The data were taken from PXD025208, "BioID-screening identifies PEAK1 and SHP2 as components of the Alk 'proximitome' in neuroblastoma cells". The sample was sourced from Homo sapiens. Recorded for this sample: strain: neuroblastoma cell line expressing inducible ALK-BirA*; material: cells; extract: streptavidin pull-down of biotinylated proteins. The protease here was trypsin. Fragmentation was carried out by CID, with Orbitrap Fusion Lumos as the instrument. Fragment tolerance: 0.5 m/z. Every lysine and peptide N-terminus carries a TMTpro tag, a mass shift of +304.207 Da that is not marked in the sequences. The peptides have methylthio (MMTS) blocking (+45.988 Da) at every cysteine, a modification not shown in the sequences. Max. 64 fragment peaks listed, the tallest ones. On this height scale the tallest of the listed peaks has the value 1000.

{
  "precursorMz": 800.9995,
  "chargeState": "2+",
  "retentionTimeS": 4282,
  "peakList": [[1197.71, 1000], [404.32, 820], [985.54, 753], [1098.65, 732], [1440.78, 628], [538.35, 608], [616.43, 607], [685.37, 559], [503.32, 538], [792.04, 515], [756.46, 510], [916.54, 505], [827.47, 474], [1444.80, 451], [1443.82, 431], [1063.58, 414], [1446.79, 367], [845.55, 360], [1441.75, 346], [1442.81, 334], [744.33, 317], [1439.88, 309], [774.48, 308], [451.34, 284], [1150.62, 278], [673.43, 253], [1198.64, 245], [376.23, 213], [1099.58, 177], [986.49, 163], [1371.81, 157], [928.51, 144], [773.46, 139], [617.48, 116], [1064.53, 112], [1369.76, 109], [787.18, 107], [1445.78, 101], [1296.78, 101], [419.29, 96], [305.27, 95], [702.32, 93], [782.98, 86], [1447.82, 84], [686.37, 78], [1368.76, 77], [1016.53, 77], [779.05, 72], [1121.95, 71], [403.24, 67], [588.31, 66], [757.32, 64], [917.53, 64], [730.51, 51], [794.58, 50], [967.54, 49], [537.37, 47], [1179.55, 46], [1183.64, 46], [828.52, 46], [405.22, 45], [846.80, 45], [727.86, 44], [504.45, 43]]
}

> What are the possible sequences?
VVLGTAAFSK
Confidence: firm

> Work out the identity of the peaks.
1197.71 y9+ | 404.32 b1+ | 985.54 y7+ | 1098.65 y8+ | 538.35 y2+ | 616.43 b3+ | 685.37 y3+ | 503.32 b2+ | 792.04 prec-H2O++ | 756.46 y4+ | 916.54 b7+ | 827.47 y5+ | 1063.58 b8+ | 845.55 b6+ | 774.48 b5+ | 451.34 y1+ | 1150.62 b9+ | 673.43 b4+ | 1198.64 y9+ isotope | 376.23 a1+ | 1099.58 y8+ isotope | 986.49 y7+ isotope | 928.51 y6+ | 617.48 b3+ isotope | 1064.53 b8+ isotope | 686.37 y3+ isotope | 588.31 a3+ | 757.32 y4+ isotope | 917.53 b7+ isotope | 967.54 y7-H2O+ | 1179.55 y9-H2O+ | 405.22 b1+ isotope | 504.45 b2+ isotope

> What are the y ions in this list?
y1, y2, y3, y4, y5, y6, y7, y8 and y9.

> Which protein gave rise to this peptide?
Tripartite motif-containing protein 67 (TRIM67, Q6ZTA4), residues 639 to 648.

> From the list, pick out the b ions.
b1, b2, b3, b4, b5, b6, b7, b8 and b9.

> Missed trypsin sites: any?
Zero missed sites.